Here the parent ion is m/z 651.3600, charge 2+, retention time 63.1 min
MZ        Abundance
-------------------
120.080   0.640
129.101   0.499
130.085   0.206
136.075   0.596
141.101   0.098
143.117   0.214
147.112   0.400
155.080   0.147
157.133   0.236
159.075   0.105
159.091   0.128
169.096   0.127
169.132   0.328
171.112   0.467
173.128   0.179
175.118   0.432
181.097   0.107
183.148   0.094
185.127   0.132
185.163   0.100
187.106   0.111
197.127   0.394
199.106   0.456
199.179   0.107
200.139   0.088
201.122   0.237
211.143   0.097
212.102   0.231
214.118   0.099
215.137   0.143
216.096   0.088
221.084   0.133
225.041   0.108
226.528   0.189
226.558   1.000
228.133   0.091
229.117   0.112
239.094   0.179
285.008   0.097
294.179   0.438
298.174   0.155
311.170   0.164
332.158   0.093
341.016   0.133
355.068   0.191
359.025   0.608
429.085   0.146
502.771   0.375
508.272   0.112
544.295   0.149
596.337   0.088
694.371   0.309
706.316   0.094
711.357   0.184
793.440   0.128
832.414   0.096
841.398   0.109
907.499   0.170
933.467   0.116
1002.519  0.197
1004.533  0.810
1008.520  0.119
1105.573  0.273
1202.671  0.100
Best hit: VPTPNVSVVDFK (99%)
Mods: none | Mass error: +2.1 ppm | Explained intensity: 38% | Bonds covered: 7 of 11 | Precursor neutral mass: 1300.705 Da
Matched peaks: 147.112 -> y1; 294.179 -> y2; 508.272 -> y4; 694.371 -> y6; 793.440 -> y7; 1004.533 -> y9; 502.771 -> y9++; 1105.573 -> y10; 197.127 -> b2; 298.174 -> b3; 1008.520 -> b10; 129.101 -> y1-H2O; 130.085 -> y1-NH3; 544.295 -> y10-H2O++; 169.132 -> a2; 311.170 -> int(PNV); 596.337 -> int(PNVSVV); 120.080 -> immonium F

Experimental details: Sample details: material: tomb wall material. Enzyme: trypsin. Instrument for these spectra: Orbitrap Exploris 480.